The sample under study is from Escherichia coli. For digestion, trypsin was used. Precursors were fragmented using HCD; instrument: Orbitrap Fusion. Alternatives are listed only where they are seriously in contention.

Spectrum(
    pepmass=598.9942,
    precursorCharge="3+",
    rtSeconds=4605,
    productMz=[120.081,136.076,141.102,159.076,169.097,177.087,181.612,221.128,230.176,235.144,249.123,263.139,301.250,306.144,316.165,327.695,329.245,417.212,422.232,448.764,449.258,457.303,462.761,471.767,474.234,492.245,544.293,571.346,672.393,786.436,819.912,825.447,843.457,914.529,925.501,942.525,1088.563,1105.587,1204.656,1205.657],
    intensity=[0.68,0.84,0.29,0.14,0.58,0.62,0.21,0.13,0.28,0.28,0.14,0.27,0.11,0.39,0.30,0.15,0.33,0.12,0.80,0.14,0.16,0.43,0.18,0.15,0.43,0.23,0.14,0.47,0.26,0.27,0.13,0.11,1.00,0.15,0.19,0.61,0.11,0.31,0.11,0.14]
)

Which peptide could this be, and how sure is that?
[TMT6plex]-VQNTNGVYVVPAFTG
Posterior probability: 0.99
Runners-up: -

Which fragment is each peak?
y2 (177.087); y5 (492.245); b1 (329.245); b2 (457.303); b3 (571.346); b4 (672.393); b5 (786.436); b6 (843.457); b7 (942.525); b8 (1105.587); b9 (1204.656); y2-H2O (159.076); y3-H2O (306.144); y5-H2O (474.234); b6-H2O (825.447); b7-NH3 (925.501); b8-NH3 (1088.563); a1 (301.250); a7 (914.529); int PA-CO (141.102); int PA (169.097); int FT-CO (221.128); int VY-CO (235.144); int FT (249.123); int VY (263.139); int PAF (316.165); int PAFT (417.212); Imm-F (120.081); Imm-Y (136.076); b9 13C (1205.657)